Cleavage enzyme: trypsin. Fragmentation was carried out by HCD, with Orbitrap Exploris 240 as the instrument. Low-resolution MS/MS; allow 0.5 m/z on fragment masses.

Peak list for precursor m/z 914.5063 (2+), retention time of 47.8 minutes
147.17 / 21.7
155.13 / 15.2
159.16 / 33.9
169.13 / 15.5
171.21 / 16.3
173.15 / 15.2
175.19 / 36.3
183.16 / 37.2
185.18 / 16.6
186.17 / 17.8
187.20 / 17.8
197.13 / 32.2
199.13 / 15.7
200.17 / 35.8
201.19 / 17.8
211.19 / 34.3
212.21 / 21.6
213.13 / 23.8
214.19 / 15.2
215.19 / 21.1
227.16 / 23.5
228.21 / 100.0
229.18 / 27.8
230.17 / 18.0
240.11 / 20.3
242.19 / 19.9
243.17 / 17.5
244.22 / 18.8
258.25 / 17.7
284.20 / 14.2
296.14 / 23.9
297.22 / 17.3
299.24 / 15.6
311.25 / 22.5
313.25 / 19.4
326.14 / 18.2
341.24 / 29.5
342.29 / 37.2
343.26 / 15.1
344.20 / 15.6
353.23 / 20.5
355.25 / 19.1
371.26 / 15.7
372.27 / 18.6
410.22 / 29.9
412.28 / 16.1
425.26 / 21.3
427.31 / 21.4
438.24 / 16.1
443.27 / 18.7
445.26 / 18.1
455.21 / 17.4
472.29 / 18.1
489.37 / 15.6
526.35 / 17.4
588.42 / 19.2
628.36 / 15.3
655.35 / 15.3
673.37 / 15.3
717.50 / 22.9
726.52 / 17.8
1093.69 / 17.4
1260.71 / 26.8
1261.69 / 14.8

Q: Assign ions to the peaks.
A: 147.17 [y1] | 200.17 [a2] | 211.19 [b2-NH3] | 228.21 [b2] | 242.19 [y2-H2O] | 313.25 [a3] | 341.24 [b3] | 427.31 [a5] | 438.24 [b5-NH3] | 455.21 [b5] | 472.29 [y4-NH3] | 489.37 [y4] | 588.42 [y5] | 717.50 [y6] | 1093.69 [b11-H2O] | 1260.71 [y11] | 1261.69 [y11 isotope]

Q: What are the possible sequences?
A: LNLGGITEVDVEVQTLK
Confidence: 0.99

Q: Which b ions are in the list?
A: b2, b3 and b5.

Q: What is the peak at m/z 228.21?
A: The peak at m/z 228.21 is assigned to b2, which represents the first 2 residues (LN), charge 1+.

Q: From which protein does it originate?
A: c-Myc-binding protein isoform X1 (551912, A0A7M7INY6), residues 65 to 81.